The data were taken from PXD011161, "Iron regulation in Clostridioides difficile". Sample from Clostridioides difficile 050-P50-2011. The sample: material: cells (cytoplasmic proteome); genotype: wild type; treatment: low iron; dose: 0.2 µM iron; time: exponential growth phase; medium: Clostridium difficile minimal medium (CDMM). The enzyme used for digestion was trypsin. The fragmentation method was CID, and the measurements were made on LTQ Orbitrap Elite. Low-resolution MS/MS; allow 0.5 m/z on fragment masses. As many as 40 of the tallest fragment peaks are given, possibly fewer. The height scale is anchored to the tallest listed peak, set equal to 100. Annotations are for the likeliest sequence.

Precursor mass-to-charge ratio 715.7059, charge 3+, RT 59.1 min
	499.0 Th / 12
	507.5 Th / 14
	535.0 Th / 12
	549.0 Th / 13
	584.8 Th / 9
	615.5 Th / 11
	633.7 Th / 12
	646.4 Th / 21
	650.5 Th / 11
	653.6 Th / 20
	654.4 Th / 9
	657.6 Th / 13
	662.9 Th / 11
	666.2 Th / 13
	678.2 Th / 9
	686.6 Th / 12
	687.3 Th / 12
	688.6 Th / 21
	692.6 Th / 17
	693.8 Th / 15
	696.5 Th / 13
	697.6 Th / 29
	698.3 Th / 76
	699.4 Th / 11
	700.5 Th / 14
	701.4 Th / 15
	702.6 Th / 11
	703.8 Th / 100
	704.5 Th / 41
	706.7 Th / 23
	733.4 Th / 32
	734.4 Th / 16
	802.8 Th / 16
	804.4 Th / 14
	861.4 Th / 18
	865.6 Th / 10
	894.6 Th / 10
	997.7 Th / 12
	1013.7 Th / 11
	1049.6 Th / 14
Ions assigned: y5 646.4; y6 733.4; y7 804.4; y8 861.4; y10 1049.6; y13(2+) 696.5; y15(2+) 802.8; b9 997.7; b10(2+) 549.0; y6 13C 734.4
Call: VAEELVLKDVSTGASNDLER (confidence 90%)
Mods: none; Elemental formula: C90H153N25O35; Calculated mass: 2144.0961 Da; Mass error: -0.1 ppm